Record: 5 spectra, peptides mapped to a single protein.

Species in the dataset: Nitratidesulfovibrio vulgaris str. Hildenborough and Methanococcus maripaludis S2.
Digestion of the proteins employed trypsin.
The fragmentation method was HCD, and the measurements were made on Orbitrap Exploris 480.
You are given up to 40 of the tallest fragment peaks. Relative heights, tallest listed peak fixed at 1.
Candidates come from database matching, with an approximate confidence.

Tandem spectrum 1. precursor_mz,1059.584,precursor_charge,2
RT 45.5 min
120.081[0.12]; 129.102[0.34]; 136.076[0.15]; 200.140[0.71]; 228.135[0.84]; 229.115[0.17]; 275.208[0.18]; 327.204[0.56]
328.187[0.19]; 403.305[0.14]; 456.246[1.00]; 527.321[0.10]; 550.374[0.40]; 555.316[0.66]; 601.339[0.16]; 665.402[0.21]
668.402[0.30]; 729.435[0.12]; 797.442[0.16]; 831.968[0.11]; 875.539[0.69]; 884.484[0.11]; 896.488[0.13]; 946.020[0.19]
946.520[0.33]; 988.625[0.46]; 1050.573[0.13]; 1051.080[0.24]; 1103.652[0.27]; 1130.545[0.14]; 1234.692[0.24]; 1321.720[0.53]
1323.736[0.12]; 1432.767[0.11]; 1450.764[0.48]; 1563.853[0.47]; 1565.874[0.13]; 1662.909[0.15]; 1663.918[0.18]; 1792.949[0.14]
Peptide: NIVEVLESMDLPIDFKKK, high, 99%
Ion assignments: 120.081 -> imm. F, 129.102 -> y1-H2O, 200.140 -> a2, 228.135 -> b2, 275.208 -> y2, 327.204 -> b3, 328.187 -> VEV internal, 403.305 -> y3, 456.246 -> b4, 527.321 -> a5, 550.374 -> y4, 555.316 -> b5, 601.339 -> PIDFK internal, 665.402 -> y5, 668.402 -> b6, 729.435 -> PIDFKK internal, 797.442 -> b7, 831.968 -> y14^2, 875.539 -> y7, 884.484 -> b8, 896.488 -> y15^2, 946.020 -> y16^2, 946.520 -> y16^2 13C, 988.625 -> y8, 1050.573 -> p-H2O^2, 1051.080 -> p-NH3^2, 1103.652 -> y9, 1130.545 -> b10, 1234.692 -> y10, 1321.720 -> y11, 1432.767 -> y12-H2O, 1450.764 -> y12, 1563.853 -> y13, 1662.909 -> y14, 1663.918 -> y14 13C

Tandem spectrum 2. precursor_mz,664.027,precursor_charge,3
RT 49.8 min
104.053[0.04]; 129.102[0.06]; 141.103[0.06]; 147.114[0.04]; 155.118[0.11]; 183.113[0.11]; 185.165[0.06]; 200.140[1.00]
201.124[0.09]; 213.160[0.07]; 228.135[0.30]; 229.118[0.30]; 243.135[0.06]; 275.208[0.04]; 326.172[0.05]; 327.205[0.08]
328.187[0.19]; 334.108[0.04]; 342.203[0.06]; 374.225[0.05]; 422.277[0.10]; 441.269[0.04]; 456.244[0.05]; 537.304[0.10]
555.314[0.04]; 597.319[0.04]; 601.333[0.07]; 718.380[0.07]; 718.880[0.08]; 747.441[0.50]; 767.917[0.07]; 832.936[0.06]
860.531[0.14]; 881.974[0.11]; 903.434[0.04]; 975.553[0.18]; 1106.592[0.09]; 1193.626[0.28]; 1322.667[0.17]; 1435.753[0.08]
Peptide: NIVEVLESMDLPIDFKK, high, 99%
Ion assignments: 104.053 -> imm. M, 129.102 -> y1-H2O, 147.114 -> y1, 185.165 -> IV-CO internal, 200.140 -> a2, 201.124 -> VE-CO internal, 213.160 -> IV internal, 228.135 -> b2, 229.118 -> VE internal, 243.135 -> LE internal, 275.208 -> y2, 326.172 -> DLP internal, 327.205 -> b3, 328.187 -> VEV internal, 334.108 -> SMD internal, 342.203 -> IVE internal, 374.225 -> y6^2, 422.277 -> y3, 441.269 -> IVEV internal, 456.244 -> b4, 537.304 -> y4, 555.314 -> b5, 597.319 -> y10^2, 601.333 -> PIDFK internal, 718.380 -> y12^2, 718.880 -> y12^2 13C, 747.441 -> y6, 767.917 -> y13^2, 860.531 -> y7, 881.974 -> y15^2, 975.553 -> y8, 1106.592 -> y9, 1193.626 -> y10, 1322.667 -> y11, 1435.753 -> y12

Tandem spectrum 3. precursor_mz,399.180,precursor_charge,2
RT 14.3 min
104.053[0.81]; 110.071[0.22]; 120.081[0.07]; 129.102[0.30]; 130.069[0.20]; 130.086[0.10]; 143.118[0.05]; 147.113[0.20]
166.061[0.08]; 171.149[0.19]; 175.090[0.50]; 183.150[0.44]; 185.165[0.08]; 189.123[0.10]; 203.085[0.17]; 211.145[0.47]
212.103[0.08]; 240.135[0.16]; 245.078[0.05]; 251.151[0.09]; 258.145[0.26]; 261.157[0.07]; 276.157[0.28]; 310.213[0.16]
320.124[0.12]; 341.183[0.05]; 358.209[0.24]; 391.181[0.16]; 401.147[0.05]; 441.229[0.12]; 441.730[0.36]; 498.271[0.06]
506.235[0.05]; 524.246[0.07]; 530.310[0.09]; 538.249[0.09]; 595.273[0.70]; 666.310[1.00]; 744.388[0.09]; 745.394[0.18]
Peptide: MAGFDEK, high, 99%
Ion assignments: 104.053 -> imm. M, 120.081 -> imm. F, 129.102 -> y1-H2O, 130.086 -> y1-NH3, 147.113 -> y1, 175.090 -> a2, 203.085 -> b2, 245.078 -> DE internal, 258.145 -> y2-H2O, 276.157 -> y2, 320.124 -> GFD internal, 391.181 -> y3, 538.249 -> y4, 595.273 -> y5, 666.310 -> y6

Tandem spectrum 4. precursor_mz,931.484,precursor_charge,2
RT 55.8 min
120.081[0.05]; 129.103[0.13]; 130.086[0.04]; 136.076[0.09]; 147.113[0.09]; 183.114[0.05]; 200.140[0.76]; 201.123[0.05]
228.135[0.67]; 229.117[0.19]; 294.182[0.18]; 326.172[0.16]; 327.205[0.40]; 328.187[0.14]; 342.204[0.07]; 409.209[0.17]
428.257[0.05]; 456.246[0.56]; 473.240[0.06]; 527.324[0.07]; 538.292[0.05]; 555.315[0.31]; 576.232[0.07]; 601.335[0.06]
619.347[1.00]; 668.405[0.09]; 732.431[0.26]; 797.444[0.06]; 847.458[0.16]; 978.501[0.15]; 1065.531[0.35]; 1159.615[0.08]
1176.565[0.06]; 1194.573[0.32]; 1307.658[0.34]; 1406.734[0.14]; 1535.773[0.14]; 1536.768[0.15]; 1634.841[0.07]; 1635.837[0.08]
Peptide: NIVEVLESMDLPIDFK, high, 99%
Ion assignments: 120.081 -> imm. F, 129.103 -> y1-H2O, 130.086 -> y1-NH3, 147.113 -> y1, 200.140 -> a2, 201.123 -> VE-CO internal, 228.135 -> b2, 229.117 -> VE internal, 294.182 -> y2, 326.172 -> DLP internal, 327.205 -> b3, 328.187 -> VEV internal, 342.204 -> IVE internal, 409.209 -> y3, 456.246 -> b4, 473.240 -> PIDF internal, 527.324 -> a5, 538.292 -> b5-NH3, 555.315 -> b5, 601.335 -> y5-H2O, 619.347 -> y5, 668.405 -> b6, 732.431 -> y6, 797.444 -> b7, 847.458 -> y7, 978.501 -> y8, 1065.531 -> y9, 1176.565 -> y10-H2O, 1194.573 -> y10, 1307.658 -> y11, 1406.734 -> y12, 1535.773 -> y13, 1536.768 -> y13 13C, 1634.841 -> y14, 1635.837 -> y14 13C

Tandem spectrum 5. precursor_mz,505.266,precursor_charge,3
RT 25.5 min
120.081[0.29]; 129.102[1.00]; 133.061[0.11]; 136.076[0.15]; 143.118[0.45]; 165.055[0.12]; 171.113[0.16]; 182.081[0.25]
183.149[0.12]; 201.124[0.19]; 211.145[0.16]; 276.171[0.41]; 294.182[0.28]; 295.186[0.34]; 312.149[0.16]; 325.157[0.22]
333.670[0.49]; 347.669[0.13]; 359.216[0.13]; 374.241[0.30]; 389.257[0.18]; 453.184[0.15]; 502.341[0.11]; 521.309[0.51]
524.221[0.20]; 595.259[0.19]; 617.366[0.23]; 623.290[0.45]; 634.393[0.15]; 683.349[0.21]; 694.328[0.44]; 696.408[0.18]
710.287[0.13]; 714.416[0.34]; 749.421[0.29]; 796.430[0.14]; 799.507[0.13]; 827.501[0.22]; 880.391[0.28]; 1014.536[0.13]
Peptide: AVSHNNAADLFKIN, high, 99%
Ion assignments: 120.081 -> imm. F, 133.061 -> y1, 143.118 -> a2, 171.113 -> b2, 312.149 -> b6^2, 347.669 -> b7^2, 374.241 -> y3, 389.257 -> LFK internal, 453.184 -> SHNN internal, 502.341 -> LFKI internal, 521.309 -> y4, 617.366 -> y5-NH3, 623.290 -> b6, 634.393 -> y5, 694.328 -> b7, 749.421 -> y6, 880.391 -> b9

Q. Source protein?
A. Uncharacterized protein (MMP0432, Q6M040, Methanococcus maripaludis).

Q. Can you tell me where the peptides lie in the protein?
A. NIVEVLESMDLPIDFK (141-156), NIVEVLESMDLPIDFKK (141-157), NIVEVLESMDLPIDFKKK (141-158), MAGFDEK (230-236), AVSHNNAADLFKIN (240-253).

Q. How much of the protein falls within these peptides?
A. The peptides cover 39 of the 253 residues, i.e. 15%.